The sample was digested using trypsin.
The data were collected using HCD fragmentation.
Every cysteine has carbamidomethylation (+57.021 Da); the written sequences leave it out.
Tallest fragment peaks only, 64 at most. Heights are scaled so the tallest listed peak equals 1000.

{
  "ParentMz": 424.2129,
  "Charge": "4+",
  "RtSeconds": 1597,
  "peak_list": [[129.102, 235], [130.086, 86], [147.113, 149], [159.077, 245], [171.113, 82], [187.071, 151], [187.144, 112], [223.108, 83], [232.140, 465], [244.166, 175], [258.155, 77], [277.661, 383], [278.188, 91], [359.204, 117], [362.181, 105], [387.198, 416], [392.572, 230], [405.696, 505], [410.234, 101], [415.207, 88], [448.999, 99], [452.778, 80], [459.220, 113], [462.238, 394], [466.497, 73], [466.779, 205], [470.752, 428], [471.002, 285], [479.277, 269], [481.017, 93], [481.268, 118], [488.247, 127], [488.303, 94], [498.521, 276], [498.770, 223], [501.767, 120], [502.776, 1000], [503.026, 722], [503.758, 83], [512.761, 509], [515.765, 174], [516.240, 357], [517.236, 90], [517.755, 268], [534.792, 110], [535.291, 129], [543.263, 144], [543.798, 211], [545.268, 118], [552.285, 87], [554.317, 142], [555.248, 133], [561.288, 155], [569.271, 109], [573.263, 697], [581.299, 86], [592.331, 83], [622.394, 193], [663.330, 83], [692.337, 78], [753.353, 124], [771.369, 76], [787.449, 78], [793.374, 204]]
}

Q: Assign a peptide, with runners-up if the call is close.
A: RTEEGPTLSYGRDGR [99%]

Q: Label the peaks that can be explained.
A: b5 = 573.263; y9++ = 512.761; y7++ = 405.696; y2 = 232.140; b3 = 387.198; y8++ = 462.238; b4 = 516.240; y10++ = 561.288; y5-NH3 = 543.263; b5-H2O = 555.248; a4 = 488.247; b7-H2O = 753.353; a5 = 545.268; a3 = 359.204; y6++ = 362.181; y10-H2O++ = 552.285; y9-H2O++ = 503.758; b2 = 258.155; b7 = 771.369

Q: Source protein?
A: Matrin-3 (MATR3, P43243), residues 149 to 163.